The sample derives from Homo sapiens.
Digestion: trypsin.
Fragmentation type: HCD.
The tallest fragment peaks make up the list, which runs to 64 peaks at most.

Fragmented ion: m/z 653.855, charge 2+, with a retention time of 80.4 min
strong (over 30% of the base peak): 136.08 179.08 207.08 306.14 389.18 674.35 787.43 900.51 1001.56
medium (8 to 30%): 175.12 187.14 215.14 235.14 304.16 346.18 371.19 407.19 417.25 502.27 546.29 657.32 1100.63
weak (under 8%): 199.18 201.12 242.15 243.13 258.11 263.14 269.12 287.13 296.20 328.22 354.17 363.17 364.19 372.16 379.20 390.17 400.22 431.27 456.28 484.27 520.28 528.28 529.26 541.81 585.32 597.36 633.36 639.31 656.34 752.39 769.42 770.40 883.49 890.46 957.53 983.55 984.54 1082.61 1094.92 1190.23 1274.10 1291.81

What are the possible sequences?
[Carbamyl]-YVTLLQELER (99%)

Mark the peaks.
{"y1": 175.12, "y2": 304.16, "y3": 417.25, "y4": 546.29, "y5": 674.35, "y6": 787.43, "y7": 900.51, "y8": 1001.56, "y9": 1100.63, "b1": 207.08, "b2": 306.14, "b3": 407.19, "b4": 520.28, "b5": 633.36, "b7": 890.46, "y2-NH3": 287.13, "y3-NH3": 400.22, "y4-H2O": 528.28, "y4-NH3": 529.26, "y5-H2O": 656.34, "y5-NH3": 657.32, "y6-H2O": 769.42, "y6-NH3": 770.40, "y7-NH3": 883.49, "y8-H2O": 983.55, "y8-NH3": 984.54, "y9-H2O": 1082.61, "y9-H2O++": 541.81, "b3-H2O": 389.18, "b4-H2O": 502.27, "a1": 179.08, "a3": 379.20, "internal TL-CO": 187.14, "internal VT": 201.12, "internal TL": 215.14, "internal LQ": 242.15, "internal EL": 243.13, "internal QE": 258.11, "internal TLL": 328.22, "internal LQE": 371.19, "internal TLLQ": 456.28, "internal LLQE": 484.27, "Imm-Y": 136.08}